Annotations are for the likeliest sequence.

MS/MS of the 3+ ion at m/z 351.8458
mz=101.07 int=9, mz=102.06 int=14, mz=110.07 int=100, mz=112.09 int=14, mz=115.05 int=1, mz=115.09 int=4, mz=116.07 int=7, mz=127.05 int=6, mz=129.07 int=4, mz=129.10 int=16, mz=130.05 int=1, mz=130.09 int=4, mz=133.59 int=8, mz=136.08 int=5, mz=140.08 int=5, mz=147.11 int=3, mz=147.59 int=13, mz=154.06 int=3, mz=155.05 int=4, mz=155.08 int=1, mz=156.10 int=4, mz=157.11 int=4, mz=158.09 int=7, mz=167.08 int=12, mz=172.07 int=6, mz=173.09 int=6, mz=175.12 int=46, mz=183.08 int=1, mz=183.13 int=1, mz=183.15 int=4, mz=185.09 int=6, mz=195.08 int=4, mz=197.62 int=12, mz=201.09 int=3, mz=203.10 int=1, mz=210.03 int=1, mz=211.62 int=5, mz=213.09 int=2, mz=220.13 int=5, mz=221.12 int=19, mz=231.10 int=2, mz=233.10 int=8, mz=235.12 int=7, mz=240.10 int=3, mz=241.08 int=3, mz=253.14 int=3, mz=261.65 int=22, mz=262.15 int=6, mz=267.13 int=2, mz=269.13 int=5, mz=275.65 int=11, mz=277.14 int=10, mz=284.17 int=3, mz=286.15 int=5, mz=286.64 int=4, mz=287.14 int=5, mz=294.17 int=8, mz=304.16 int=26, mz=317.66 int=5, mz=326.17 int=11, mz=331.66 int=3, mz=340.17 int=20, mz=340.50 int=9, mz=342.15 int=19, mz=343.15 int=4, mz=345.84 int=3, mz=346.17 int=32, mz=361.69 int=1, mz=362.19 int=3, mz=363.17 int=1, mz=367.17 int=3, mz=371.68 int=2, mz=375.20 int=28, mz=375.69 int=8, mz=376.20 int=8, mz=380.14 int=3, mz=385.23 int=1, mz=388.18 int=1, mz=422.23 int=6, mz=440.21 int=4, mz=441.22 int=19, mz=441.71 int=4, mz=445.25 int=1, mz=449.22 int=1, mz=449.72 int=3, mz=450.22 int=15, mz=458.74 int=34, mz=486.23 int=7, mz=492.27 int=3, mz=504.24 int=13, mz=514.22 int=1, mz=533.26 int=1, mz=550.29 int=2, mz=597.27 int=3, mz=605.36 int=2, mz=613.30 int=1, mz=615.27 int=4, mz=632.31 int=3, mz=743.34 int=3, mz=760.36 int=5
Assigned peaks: 175.12 [y1 +R] | 304.16 [y2 +E] | 375.20 [y3 +A] | 504.24 [y4 +E] | 632.31 [y5 +Q] | 760.36 [y6 +Q] | 458.74 [y7 2+ +R] | 294.17 [b2 +HR] | 147.59 [b2 2+] | 422.23 [b3 +Q] | 211.62 [b3 2+] | 550.29 [b4 +Q] | 275.65 [b4 2+] | 340.17 [b5 2+ +E] | 375.69 [b6 2+ +A] | 440.21 [b7 2+ +E] | 157.11 [y1-H2O] | 158.09 [y1-NH3] | 286.15 [y2-H2O] | 287.14 [y2-NH3] | 486.23 [y4-H2O] | 615.27 [y5-NH3] | 743.34 [y6-NH3] | 371.68 [y6-H2O 2+] | 450.22 [y7-NH3 2+] | 277.14 [b2-NH3] | 203.10 [b3-NH3 2+] | 533.26 [b4-NH3] | 267.13 [b4-NH3 2+] | 331.66 [b5-NH3 2+] | 367.17 [b6-NH3 2+] | 345.84 [p-H2O 3+] | 346.17 [p-NH3 3+] | 173.09 [EA-CO internal] | 183.08 [EA-H2O internal] | 201.09 [EA internal] | 101.07 [Q immonium] | 102.06 [E immonium] | 110.07 [H immonium] | 112.09 [R-NH3 immonium]
Suggested sequence: HRQQEAER
P(correct): 99%
Competing matches: none found
Modified residues: none; Cleavages seen: 7 of 7; Stretches of unproven order: none

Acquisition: Sample source (organism): Homo sapiens. Experimental condition: material: cell line; strain: IOSE397. Enzyme used for proteolysis: trypsin. Fragmentation technique: HCD.